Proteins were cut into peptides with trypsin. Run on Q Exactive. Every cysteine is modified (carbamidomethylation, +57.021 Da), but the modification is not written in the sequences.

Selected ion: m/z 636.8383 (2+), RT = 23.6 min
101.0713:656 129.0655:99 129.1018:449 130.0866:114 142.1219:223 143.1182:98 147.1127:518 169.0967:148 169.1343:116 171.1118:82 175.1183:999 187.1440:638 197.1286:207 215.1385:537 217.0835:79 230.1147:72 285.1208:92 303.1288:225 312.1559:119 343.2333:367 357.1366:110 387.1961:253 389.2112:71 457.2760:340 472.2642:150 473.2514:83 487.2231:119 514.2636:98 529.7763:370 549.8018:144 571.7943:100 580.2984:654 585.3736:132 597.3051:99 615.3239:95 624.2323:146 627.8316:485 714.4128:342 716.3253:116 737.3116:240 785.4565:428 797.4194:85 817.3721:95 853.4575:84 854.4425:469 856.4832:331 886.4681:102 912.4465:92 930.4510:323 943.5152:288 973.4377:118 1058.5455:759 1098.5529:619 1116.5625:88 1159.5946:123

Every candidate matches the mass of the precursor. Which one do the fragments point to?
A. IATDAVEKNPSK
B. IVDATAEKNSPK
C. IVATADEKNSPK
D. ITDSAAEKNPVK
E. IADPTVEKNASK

D; ITDSAAEKNPVK.

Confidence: probable
Annotated peaks:
* 147.1127 = y1
* 343.2333 = y3
* 457.2760 = y4
* 585.3736 = y5
* 714.4128 = y6
* 785.4565 = y7
* 856.4832 = y8
* 943.5152 = y9
* 472.2642 = y9++
* 1058.5455 = y10
* 529.7763 = y10++
* 1159.5946 = y11
* 580.2984 = y11++
* 215.1385 = b2
* 930.4510 = b9
* 129.1018 = y1-H2O
* 130.0866 = y1-NH3
* 197.1286 = b2-H2O
* 312.1559 = b3-H2O
* 912.4465 = b9-H2O
* 187.1440 = a2
* 627.8316 = parent-H2O++
* 217.0835 = int TD
* 230.1147 = int SAA